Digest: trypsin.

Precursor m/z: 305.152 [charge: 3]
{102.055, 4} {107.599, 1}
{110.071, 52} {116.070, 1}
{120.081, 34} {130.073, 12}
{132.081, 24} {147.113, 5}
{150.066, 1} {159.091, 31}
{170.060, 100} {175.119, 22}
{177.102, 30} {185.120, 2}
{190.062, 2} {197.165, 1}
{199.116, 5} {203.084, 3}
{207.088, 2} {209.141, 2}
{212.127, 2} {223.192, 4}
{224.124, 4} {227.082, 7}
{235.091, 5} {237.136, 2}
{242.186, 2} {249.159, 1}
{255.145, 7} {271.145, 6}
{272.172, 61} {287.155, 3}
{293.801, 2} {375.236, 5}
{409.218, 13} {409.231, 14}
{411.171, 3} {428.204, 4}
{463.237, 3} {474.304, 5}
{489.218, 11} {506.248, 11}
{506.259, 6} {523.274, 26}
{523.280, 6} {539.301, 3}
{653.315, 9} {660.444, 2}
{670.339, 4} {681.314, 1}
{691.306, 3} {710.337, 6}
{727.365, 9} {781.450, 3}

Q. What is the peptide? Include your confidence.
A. WGFNHPR
How sure: 99%

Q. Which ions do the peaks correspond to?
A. 175.119 is y1, 272.172 is y2, 409.231 is y3, 523.274 is y4, 670.339 is y5, 727.365 is y6, 255.145 is y2-NH3, 506.248 is y4-NH3, 653.315 is y5-NH3, 710.337 is y6-NH3, 110.071 is immonium H, 120.081 is immonium F, 159.091 is immonium W

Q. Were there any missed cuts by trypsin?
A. Missed sites: 0.

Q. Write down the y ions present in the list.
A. y1, y2, y3, y4, y5 and y6.